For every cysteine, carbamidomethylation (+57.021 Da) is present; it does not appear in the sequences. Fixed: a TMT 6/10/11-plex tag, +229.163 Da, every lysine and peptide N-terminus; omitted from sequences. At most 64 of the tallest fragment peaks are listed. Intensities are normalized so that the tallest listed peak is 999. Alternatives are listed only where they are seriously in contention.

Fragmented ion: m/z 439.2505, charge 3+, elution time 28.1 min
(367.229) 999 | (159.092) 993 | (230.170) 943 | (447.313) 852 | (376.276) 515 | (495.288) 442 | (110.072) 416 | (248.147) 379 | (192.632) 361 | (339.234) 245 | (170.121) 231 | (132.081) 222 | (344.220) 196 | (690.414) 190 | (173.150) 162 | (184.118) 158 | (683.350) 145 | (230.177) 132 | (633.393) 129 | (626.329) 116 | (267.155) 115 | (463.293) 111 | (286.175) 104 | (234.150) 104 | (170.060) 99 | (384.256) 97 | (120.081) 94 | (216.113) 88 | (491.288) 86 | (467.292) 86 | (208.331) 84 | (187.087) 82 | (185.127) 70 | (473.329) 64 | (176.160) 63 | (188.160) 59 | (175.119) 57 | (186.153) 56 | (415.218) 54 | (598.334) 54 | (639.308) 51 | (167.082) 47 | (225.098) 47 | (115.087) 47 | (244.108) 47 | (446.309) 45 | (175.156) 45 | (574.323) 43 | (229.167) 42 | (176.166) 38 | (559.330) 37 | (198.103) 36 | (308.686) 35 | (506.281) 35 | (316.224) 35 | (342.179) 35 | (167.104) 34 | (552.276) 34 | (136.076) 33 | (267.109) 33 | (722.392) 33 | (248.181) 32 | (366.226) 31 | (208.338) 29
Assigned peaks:
b1: 367.23
immonium W: 159.09
cleaved tag: 230.17
y2: 447.31
y1: 376.28
b2: 495.29
immonium H: 110.07
b2 2+: 248.15
a1: 339.23
y4: 690.41
b1 2+: 184.12
b4: 683.35
y3: 633.39
b3: 626.33
internal GW-CO: 216.11
a2: 467.29
a3: 598.33
internal GW: 244.11
y3-NH3 2+: 308.69
b4 2+: 342.18
Hits:
1. HQMGWAK 0.99
Formula: C54[13C]8H96N14[15N]2O13S
Calculated monoisotopic mass: 1314.7273 Da
Precursor error: +1.8 ppm
Explained intensity: 66%
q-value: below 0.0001
Protein match: Guanine nucleotide-binding protein-like 3-like protein (GNL3L, Q9NVN8)
Residues: 496-502
Taxon: Homo sapiens
Precursor neutral mass: 1314.730 Da

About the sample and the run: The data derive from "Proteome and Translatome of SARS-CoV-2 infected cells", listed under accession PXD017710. This one is from Homo sapiens. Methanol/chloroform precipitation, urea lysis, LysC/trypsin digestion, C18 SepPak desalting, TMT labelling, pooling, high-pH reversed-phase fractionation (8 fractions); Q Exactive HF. Sample details: run type: fraction series; material: cells; fraction: 7. The peptides result from digestion with trypsin. Spectra were recorded on Q Exactive HF using HCD fragmentation.